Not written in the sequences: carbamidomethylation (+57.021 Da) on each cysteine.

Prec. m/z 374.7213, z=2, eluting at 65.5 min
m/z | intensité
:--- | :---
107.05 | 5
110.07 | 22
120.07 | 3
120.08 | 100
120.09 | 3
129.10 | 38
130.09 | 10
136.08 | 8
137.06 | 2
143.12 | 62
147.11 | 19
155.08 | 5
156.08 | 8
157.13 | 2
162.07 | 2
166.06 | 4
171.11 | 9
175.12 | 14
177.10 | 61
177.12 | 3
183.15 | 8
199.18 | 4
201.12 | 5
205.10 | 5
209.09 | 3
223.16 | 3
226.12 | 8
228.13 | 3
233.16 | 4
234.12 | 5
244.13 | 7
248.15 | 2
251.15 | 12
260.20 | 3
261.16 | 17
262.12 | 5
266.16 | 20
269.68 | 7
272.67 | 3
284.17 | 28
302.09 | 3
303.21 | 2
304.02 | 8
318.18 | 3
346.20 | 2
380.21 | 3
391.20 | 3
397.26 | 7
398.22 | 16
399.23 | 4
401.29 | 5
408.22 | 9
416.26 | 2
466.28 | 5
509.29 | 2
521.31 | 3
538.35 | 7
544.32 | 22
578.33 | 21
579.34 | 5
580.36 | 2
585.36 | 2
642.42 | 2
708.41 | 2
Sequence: GIGLFNK
Probability correct: 0.99
Chemical formula: C35H57N9O9 | Theoretical neutral mass: 747.4279 Da | Precursor mass error: +0.2 ppm | Share of listed intensity explained: 45% | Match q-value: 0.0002 | Species: Helicobacter cinaedi | Neutral mass: 747.428 Da | Residues the ladder does not order: G1-I2
Fragment annotation: 120.08 (F immonium), 143.12 (a2+), 129.10 (y1-H2O+), 578.33 (y5+), 147.11 (y1+), 261.16 (y2+), 130.09 (y1-NH3+), 408.22 (y3+), 171.11 (b2+), 244.13 (y2-NH3+), 228.13 (b3+), 391.20 (y3-NH3+), 318.18 (internal-GLF), 521.31 (y4+)

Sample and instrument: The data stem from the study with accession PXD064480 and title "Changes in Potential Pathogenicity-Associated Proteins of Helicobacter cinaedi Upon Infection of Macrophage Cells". The sample was taken from Helicobacter cinaedi CCUG 18818 = ATCC BAA-847. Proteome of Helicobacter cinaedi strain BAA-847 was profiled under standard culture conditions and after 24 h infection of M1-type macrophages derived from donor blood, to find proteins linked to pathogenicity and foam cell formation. Enzymatic digestion was performed using trypsin. Tandem mass spectra were obtained on Q Exactive HF.